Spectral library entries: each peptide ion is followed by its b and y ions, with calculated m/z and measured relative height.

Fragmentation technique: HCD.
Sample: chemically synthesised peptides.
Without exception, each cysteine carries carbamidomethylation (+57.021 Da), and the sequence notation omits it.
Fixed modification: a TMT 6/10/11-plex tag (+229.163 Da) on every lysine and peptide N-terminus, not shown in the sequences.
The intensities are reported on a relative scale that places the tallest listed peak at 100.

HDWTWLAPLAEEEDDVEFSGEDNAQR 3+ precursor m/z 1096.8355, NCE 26
> 175.119 = 12 [y(1)]
> 303.178 = 11 [y(2)]
> 367.229 = 3 [b(1)]
> 374.215 = 8 [y(3)]
> 478.235 = 23 [b(5)++]
> 482.256 = 10 [b(2)]
> 488.258 = 15 [y(4)]
> 534.777 = 26 [b(6)++]
> 570.295 = 24 [b(7)++]
> 603.284 = 20 [y(5)]
> 618.822 = 10 [b(8)++]
> 668.335 = 5 [b(3)]
> 675.364 = 14 [b(9)++]
> 710.882 = 8 [b(10)++]
> 732.327 = 10 [y(6)]
> 769.383 = 16 [b(4)]
> 775.404 = 8 [b(11)++]
> 789.349 = 39 [y(7)]
> 839.925 = 13 [b(12)++]
> 876.381 = 56 [y(8)]
> 904.446 = 7 [b(13)++]
> 955.462 = 21 [b(5)]
> 961.960 = 4 [b(14)++]
> 1019.473 = 37 [b(15)++]
> 1023.449 = 45 [y(9)]
> 1068.546 = 45 [b(6)]
> 1069.007 = 11 [b(16)++]
> 1075.461 = 14 [y(19)++]
> 1133.529 = 10 [b(17)++]
> 1139.583 = 100 [b(7)]
> 1152.492 = 61 [y(10)]
> 1251.560 = 15 [y(11)]
> 1349.720 = 7 [b(9)]
> 1366.587 = 5 [y(12)]
> 1420.757 = 8 [b(10)]
> 1481.614 = 8 [y(13)]
> 1549.800 = 4 [b(11)]
> 1610.656 = 4 [y(14)]

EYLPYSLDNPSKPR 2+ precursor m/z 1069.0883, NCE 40
> 175.119 = 6 [y(1)]
> 272.172 = 12 [y(2)]
> 359.213 = 100 [b(1)]
> 522.276 = 90 [b(2)]
> 629.430 = 4 [y(3)]
> 635.360 = 36 [b(3)]
> 716.462 = 3 [y(4)]
> 732.413 = 2 [b(4)]
> 751.912 = 4 [y(11)++]
> 813.514 = 16 [y(5)]
> 895.476 = 3 [b(5)]
> 927.557 = 65 [y(6)]
> 982.508 = 3 [b(6)]
> 1042.584 = 5 [y(7)]
> 1155.668 = 2 [y(8)]
> 1210.619 = 5 [b(8)]
> 1242.700 = 5 [y(9)]
> 1324.662 = 2 [b(9)]
> 1405.764 = 3 [y(10)]
> 1502.816 = 21 [y(11)]
> 1615.901 = 3 [y(12)]
> 1778.964 = 2 [y(13)]

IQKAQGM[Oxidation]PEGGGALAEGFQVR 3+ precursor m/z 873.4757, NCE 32
> 175.119 = 25 [y(1)]
> 343.254 = 25 [b(1)]
> 414.789 = 17 [b(3)++]
> 450.308 = 17 [b(4)++]
> 471.313 = 8 [b(2)]
> 514.337 = 50 [b(5)++]
> 542.848 = 58 [b(6)++]
> 606.336 = 42 [y(5)]
> 616.365 = 100 [b(7)++]
> 694.352 = 25 [y(14)++]
> 729.413 = 25 [b(9)++]
> 735.378 = 17 [y(6)]
> 806.416 = 25 [y(7)]
> 850.464 = 17 [b(13)++]
> 907.006 = 8 [b(14)++]
> 919.500 = 8 [y(8)]
> 1161.601 = 25 [y(12)]
> 1387.696 = 25 [y(14)]

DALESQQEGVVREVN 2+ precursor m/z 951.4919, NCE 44
> 133.061 = 6 [y(1)]
> 232.129 = 1 [y(2)]
> 345.197 = 100 [b(1)]
> 416.234 = 51 [b(2)]
> 517.273 = 2 [y(4)]
> 529.318 = 30 [b(3)]
> 658.361 = 33 [b(4)]
> 745.393 = 10 [b(5)]
> 771.410 = 2 [b(12)++]
> 772.431 = 3 [y(7)]
> 873.452 = 8 [b(6)]
> 1001.510 = 4 [b(7)]
> 1130.553 = 3 [b(8)]
> 1187.574 = 3 [b(9)]
> 1244.623 = 1 [y(11)]
> 1557.787 = 1 [y(14)]

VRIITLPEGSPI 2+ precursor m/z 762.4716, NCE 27
> 229.155 = 100 [y(2)]
> 316.187 = 7 [y(3)]
> 329.239 = 1 [b(1)]
> 373.208 = 1 [y(4)]
> 463.323 = 3 [b(6)++]
> 511.850 = 4 [b(7)++]
> 576.371 = 17 [b(8)++]
> 598.424 = 1 [b(3)]
> 599.304 = 27 [y(6)]
> 604.882 = 8 [b(9)++]
> 648.398 = 73 [b(10)++]
> 696.924 = 7 [b(11)++]
> 711.508 = 4 [b(4)]
> 712.388 = 3 [y(7)]
> 812.556 = 4 [b(5)]
> 925.640 = 22 [b(6)]
> 1151.735 = 5 [b(8)]
> 1208.756 = 5 [b(9)]
> 1295.788 = 37 [b(10)]

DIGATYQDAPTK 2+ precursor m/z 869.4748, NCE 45
> 345.197 = 100 [b(1)]
> 376.276 = 25 [y(1)]
> 458.281 = 18 [b(2)]
> 477.323 = 7 [y(2)]
> 515.303 = 34 [b(3)]
> 574.376 = 29 [y(3)]
> 586.340 = 23 [b(4)]
> 645.413 = 17 [y(4)]
> 687.387 = 13 [b(5)]
> 760.440 = 3 [y(5)]
> 850.451 = 3 [b(6)]
> 978.509 = 2 [b(7)]
> 1093.536 = 5 [b(8)]

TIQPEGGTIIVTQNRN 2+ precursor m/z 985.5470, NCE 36
> 289.162 = 4 [y(2)]
> 331.218 = 77 [b(1)]
> 403.205 = 4 [y(3)]
> 444.302 = 73 [b(2)]
> 531.263 = 4 [y(4)]
> 572.361 = 100 [b(3)]
> 632.311 = 11 [y(5)]
> 699.870 = 2 [y(13)++]
> 731.379 = 10 [y(6)]
> 798.456 = 11 [b(5)]
> 844.464 = 8 [y(7)]
> 855.477 = 4 [b(6)]
> 912.499 = 3 [b(7)]
> 919.520 = 5 [b(15)++]
> 957.548 = 4 [y(8)]
> 1013.547 = 9 [b(8)]
> 1058.595 = 4 [y(9)]
> 1115.617 = 3 [y(10)]
> 1126.631 = 8 [b(9)]
> 1172.638 = 11 [y(11)]
> 1239.715 = 6 [b(10)]
> 1301.681 = 2 [y(12)]
> 1338.783 = 4 [b(11)]
> 1398.734 = 21 [y(13)]
> 1526.792 = 4 [y(14)]
> 1639.876 = 1 [y(15)]